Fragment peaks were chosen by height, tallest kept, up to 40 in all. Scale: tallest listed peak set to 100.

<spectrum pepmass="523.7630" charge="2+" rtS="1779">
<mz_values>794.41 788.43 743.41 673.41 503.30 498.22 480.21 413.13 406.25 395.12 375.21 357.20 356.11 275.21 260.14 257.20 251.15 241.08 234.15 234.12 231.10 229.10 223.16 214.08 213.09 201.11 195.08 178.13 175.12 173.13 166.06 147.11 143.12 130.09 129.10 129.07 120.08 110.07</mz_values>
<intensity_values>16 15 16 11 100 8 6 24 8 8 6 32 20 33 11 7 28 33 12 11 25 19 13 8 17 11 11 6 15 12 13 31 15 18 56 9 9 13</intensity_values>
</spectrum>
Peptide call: EEN[Deamidated]GIPMKK
Match probability: 99%
Mods: deamidation on N3; Intensity explained: 64%; Bonds covered: 6 of 8; Organism: Homo sapiens; Residues whose order the peaks leave open: G4-I5
Interpreted peaks: 129.10 y1-H2O; 130.09 y1-NH3; 147.11 y1; 201.11 int PM-CO; 229.10 int PM; 231.10 a2; 241.08 b2-H2O; 257.20 y2-H2O; 260.14 int MK; 275.21 y2; 356.11 b3-H2O; 357.20 int PMK; 406.25 y3; 413.13 b4-H2O; 503.30 y4; 673.41 y6; 788.43 y7

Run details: The sample material stems from Homo sapiens. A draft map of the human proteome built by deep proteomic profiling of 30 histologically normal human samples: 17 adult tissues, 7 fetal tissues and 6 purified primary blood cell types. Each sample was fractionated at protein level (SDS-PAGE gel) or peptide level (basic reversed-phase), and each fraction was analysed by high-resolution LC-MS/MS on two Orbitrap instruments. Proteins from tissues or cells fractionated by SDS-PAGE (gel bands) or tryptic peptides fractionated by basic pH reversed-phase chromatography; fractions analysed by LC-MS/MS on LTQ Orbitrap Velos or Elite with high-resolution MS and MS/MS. The peptides come from proteins digested with trypsin. Fragmentation was done with HCD.